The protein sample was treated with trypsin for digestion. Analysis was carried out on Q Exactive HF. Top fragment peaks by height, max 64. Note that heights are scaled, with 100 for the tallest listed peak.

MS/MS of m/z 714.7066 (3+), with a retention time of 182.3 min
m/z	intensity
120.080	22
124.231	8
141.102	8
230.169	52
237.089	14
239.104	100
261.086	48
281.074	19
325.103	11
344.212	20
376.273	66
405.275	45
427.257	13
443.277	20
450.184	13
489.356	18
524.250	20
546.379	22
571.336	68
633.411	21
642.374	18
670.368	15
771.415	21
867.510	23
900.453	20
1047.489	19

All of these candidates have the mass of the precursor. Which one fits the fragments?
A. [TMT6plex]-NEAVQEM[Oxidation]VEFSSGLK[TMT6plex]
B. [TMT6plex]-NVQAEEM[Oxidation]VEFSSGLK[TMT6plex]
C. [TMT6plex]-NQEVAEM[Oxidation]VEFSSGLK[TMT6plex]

B, which is [TMT6plex]-NVQAEEM[Oxidation]VEFSSGLK[TMT6plex]. How many b and y ions match? 9 for A, 12 for B and 9 for C.

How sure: 99%
Explained peaks: 120.080 imm(F), 230.169 intact tag, 344.212 b1, 376.273 y1, 443.277 b2, 489.356 y2, 546.379 y3, 571.336 b3, 633.411 y4, 642.374 b4, 771.415 b5, 867.510 y6, 900.453 b6, 1047.489 b7